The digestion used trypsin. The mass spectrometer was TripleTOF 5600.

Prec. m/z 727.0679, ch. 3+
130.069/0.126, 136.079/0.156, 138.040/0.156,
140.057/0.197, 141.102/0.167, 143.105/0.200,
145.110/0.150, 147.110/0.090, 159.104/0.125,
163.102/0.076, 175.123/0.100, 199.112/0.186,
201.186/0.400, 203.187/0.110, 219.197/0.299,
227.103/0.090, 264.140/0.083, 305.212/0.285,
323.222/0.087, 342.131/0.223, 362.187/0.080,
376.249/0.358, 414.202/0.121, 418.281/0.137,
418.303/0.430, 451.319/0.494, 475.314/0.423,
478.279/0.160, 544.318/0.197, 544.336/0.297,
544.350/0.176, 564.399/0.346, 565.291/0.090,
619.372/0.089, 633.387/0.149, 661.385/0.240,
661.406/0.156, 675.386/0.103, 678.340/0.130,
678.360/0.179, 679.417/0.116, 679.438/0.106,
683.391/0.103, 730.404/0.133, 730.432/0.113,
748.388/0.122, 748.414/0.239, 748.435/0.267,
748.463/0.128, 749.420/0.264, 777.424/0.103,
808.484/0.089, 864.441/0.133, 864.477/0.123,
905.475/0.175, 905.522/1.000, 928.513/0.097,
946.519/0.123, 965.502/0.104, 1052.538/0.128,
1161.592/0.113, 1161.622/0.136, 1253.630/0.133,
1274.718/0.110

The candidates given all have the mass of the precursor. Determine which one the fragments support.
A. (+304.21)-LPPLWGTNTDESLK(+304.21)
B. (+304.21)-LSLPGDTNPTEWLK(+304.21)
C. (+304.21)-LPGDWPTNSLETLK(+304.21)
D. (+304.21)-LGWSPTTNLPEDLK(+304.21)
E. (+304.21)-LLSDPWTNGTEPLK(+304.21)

Answer: D

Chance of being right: 0.99
Peak labels:
- y5+, 905.522
- y1+, 451.319
- b1+, 418.303
- b2+, 475.314
- y2+, 564.399
- intact tag, 305.212
- b4+, 748.435
- PED internal, 342.131
- b3+, 661.406
- b8+, 1161.622
- b6+, 946.519
- PTTN internal, 414.202
- b4-H2O+, 730.432
- b9+, 1274.718
- y3+, 679.438
- b6-H2O+, 928.513
- y4+, 808.484